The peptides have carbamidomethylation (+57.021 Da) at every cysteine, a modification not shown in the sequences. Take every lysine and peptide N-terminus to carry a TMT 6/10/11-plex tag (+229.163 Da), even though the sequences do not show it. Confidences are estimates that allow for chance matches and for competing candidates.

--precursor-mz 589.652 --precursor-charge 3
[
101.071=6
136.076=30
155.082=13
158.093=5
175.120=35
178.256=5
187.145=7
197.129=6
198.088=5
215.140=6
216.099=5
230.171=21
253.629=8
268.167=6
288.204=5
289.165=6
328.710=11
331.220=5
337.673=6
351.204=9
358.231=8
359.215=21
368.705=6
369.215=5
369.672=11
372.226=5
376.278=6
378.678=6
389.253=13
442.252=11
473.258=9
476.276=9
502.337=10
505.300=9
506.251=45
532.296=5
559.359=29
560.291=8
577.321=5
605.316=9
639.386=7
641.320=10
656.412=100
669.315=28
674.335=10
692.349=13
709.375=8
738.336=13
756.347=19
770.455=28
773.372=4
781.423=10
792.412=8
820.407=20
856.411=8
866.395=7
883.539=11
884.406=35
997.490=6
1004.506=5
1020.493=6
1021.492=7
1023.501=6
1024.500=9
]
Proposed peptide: EM[+15.9949]YSQLNPGITIR
Confidence in the match: 99%
Close rivals: none close
Modified residues: oxidation on M2 | Chemical formula: C74[13C]4H128N19[15N]O24S | Intensity explained: 76% | Cleavages seen: 12 of 12 | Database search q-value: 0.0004 | Neutral mass: 1765.934 Da | Residues whose order the peaks leave open: none
Fragment ions: 656.412 -> y6, 506.251 -> b2, 884.406 -> b5, 175.120 -> y1, 136.076 -> imm Y, 559.359 -> y5, 770.455 -> y7, 669.315 -> b3, 230.171 -> tag ion, 359.215 -> b1, 820.407 -> b5-64, 756.347 -> b4, 738.336 -> b4-18, 155.082 -> PG internal, 389.253 -> y3, 692.349 -> b4-64, 328.710 -> y6^2+, 442.252 -> b2-64, 883.539 -> y8, 641.320 -> a3, 502.337 -> y4, 605.316 -> b3-64, 856.411 -> a5, 187.145 -> IT-28 internal, 639.386 -> y6-17, 866.395 -> b5-18, 268.167 -> PGI internal, 101.071 -> imm Q, 215.140 -> IT internal, 197.129 -> IT-18 internal, 997.490 -> b6, 369.215 -> PGIT internal, 158.093 -> y1-17, 216.099 -> SQ internal, 198.088 -> SQ-18 internal, 331.220 -> a1, 288.204 -> y2, 372.226 -> y3-17

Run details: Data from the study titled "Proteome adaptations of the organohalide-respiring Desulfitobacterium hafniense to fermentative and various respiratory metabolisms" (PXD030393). The biological material was derived from Desulfitobacterium hafniense DCB-2. The protein sample was treated with trypsin for digestion. The measurements used Orbitrap Fusion Lumos as the mass spectrometer and HCD for fragmentation.